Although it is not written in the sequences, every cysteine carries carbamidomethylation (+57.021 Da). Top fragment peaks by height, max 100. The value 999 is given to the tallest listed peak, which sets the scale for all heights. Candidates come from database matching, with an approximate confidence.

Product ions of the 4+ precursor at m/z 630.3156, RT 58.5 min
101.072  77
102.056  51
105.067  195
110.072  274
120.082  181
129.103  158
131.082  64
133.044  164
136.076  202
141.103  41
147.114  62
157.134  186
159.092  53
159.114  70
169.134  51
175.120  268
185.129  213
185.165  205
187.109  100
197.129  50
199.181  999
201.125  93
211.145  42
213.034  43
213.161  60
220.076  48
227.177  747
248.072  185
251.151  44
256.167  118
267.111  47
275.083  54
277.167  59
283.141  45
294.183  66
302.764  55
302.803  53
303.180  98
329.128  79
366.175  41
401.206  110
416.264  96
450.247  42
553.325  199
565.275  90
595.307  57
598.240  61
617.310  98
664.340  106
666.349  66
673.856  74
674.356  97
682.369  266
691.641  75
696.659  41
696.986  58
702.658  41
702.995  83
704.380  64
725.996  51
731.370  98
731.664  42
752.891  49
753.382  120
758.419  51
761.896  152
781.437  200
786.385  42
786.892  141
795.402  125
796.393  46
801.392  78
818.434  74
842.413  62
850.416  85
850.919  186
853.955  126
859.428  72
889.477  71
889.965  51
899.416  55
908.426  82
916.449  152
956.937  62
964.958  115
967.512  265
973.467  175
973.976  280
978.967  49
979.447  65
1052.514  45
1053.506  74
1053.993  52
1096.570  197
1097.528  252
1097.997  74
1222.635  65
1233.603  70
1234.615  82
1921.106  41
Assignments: y_1 = 175.12, y_2 = 303.18, y_3 = 416.26, y_4 = 553.33, y_4²⁺ = 277.17, y_5 = 682.37, y_6 = 781.44, y_7 = 967.51, y_8 = 1096.57, y_9 = 1233.60, y_9²⁺ = 617.31, y_10²⁺ = 673.86, y_11²⁺ = 731.37, y_12²⁺ = 795.40, y_13²⁺ = 859.43, y_14²⁺ = 916.45, y_15²⁺ = 973.47, y_16²⁺ = 1053.51, y_16³⁺ = 702.66, y_17³⁺ = 731.66, b_2 = 227.18, b_7 = 801.39, y_12-H2O²⁺ = 786.39, y_12-NH3²⁺ = 786.89, y_13-H2O²⁺ = 850.42, y_13-NH3²⁺ = 850.92, y_15-NH3²⁺ = 964.96, a_2 = 199.18, int(VS-CO) = 159.11, int(LV-CO) = 185.17, int(VS) = 187.11, int(LV) = 213.16, int(SC-CO) = 220.08, int(SC) = 248.07, int(LH) = 251.15, int(HE) = 267.11, int(CN) = 275.08, imm. Q = 101.07, imm. E = 102.06, imm. H = 110.07, imm. C(cam) = 133.04, imm. W = 159.09, y_10²⁺ iso1 = 674.36, y_16³⁺ iso1 = 703.00, y_15²⁺ iso1 = 973.98, y_9 iso1 = 1234.62
Rank 1: ILVSCNNQQDLHEWVEHLQR
Match confidence: 0.99
Next best: none
Modified residues: only the fixed ones
Calculated mass: 2517.2183 Da
Cleavages seen: 18 of 19
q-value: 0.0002
Protein: Rho guanine nucleotide exchange factor 7 (Arhgef7, O55043)
Taxon: Rattus norvegicus

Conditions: Organisms in this study: Mus musculus and Rattus norvegicus. The proteins were cleaved with trypsin. The technique used to fragment the peptides was HCD.